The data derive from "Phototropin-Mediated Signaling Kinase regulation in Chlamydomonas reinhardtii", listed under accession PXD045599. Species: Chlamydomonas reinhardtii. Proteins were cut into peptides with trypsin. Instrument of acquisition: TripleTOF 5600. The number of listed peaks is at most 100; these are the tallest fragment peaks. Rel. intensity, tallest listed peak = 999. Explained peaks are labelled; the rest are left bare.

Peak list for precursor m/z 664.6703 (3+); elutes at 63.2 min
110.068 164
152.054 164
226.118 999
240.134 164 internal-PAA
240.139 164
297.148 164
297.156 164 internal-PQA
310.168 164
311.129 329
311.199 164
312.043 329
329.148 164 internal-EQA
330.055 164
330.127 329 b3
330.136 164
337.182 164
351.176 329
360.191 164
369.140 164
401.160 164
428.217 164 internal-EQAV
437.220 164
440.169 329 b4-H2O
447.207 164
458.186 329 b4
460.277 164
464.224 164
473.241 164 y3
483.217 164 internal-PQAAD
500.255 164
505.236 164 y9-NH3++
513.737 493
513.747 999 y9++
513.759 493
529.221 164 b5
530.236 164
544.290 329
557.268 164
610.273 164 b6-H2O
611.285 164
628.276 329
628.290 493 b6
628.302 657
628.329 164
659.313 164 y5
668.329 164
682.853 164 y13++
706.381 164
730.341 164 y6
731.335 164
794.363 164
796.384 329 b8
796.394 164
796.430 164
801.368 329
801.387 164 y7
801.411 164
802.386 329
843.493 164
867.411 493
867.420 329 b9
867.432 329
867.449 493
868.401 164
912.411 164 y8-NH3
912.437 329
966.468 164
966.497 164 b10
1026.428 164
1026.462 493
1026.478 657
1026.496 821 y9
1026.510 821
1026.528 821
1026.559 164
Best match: AEEQAVPAAVPQAADAYYK
Posterior probability: 0.99
PTMs: none
Precursor error: +12.8 ppm
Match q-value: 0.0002
Source protein: Uncharacterized protein (CHLRE_09g400050v5, A0A2K3DCX4)
Protein positions: 165-183
Precursor neutral mass: 1990.989 Da